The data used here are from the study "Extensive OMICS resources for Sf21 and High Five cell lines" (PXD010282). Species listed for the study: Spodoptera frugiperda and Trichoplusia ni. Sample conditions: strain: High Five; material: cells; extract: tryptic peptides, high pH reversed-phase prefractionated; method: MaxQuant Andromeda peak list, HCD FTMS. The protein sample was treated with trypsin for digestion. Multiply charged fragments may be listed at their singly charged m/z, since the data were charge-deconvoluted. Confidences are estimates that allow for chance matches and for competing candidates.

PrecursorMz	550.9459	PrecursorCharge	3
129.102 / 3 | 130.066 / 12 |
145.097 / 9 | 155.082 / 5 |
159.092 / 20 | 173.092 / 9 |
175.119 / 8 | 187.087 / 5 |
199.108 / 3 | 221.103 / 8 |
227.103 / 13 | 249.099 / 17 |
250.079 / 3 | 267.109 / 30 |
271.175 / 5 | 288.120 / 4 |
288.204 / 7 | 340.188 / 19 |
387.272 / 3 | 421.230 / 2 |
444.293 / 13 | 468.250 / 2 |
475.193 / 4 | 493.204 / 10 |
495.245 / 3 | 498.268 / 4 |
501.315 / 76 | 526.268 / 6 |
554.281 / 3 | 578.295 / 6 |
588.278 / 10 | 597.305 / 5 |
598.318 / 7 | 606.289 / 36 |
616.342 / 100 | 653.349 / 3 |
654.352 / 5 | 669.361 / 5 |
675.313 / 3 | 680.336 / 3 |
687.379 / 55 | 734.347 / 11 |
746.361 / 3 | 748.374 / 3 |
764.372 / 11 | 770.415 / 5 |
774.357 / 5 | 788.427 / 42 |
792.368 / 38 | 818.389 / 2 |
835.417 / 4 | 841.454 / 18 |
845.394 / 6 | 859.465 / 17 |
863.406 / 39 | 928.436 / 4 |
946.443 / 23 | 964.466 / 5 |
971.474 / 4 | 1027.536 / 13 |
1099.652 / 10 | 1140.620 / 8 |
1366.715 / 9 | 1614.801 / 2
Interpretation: EHPELWATADGGVLR, near certain
Molecular formula: C73H111N21O23; Mass error: -0.2 ppm; Matched intensity: 86%; Bond coverage: 12 of 14; Measured neutral mass: 1649.816 Da
Fragment ions: internal AT-CO at 145.097 | internal AT-H2O at 155.082 | immonium W at 159.092 | internal AT at 173.092 | y1 at 175.119 | internal PE-CO at 199.108 | internal PE at 227.103 | b2-H2O at 249.099 | b2 at 267.109 | y2-NH3 at 271.175 | internal TAD at 288.120 | y2 at 288.204 | internal PEL at 340.188 | y3 at 387.272 | y9-H2O++ at 421.230 | y4 at 444.293 | b4-H2O at 475.193 | b4 at 493.204 | y5 at 501.315 | internal PELW at 526.268 | a5 at 578.295 | b5-H2O at 588.278 | internal PELWA at 597.305 | b5 at 606.289 | y6 at 616.342 | y7 at 687.379 | a6 at 764.372 | y8-H2O at 770.415 | b6-H2O at 774.357 | y8 at 788.427 | b6 at 792.368 | y9-H2O at 841.454 | b7-H2O at 845.394 | y9 at 859.465 | b7 at 863.406 | b8-H2O at 946.443 | y10-H2O at 1027.536 | y11-H2O at 1140.620 | y13-H2O at 1366.715